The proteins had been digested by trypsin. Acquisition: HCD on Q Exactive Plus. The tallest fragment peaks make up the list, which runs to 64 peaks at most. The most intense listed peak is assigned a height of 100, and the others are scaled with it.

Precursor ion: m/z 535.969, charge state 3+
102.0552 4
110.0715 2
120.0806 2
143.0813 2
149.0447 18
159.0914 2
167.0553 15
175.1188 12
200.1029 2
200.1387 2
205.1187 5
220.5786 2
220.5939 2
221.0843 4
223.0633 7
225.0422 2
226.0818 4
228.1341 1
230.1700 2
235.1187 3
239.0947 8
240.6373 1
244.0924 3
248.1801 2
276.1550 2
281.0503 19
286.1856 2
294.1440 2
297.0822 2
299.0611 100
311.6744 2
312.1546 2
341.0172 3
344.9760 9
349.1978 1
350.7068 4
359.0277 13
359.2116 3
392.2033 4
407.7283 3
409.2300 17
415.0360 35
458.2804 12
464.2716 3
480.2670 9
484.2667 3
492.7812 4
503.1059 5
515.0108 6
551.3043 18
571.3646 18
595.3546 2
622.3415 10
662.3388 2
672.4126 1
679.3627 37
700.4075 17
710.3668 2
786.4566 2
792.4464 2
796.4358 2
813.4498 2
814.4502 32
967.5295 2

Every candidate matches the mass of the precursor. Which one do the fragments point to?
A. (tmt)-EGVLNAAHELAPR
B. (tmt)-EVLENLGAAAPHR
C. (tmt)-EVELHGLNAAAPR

Answer B: (tmt)-EVLENLGAAAPHR.

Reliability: 99%
Assignments:
  175.1188 y1
  409.2300 y3
  205.1187 y3++
  480.2670 y4
  240.6373 y4++
  551.3043 y5
  276.1550 y5++
  622.3415 y6
  311.6744 y6++
  679.3627 y7
  792.4464 y8
  359.2116 b1
  458.2804 b2
  571.3646 b3
  700.4075 b4
  814.4502 b5
  392.2033 y3-NH3
  662.3388 y7-NH3
  796.4358 b5-H2O
  967.5295 b7-NH3
  672.4126 a4
  786.4566 a5
  143.0813 internal AA
  200.1029 internal GAA
  200.1387 internal NL-CO
  226.0818 internal EN-H2O
  228.1341 internal NL
  235.1187 internal PH
  244.0924 internal EN
  102.0552 immonium E
  110.0715 immonium H
  230.1700 tag ion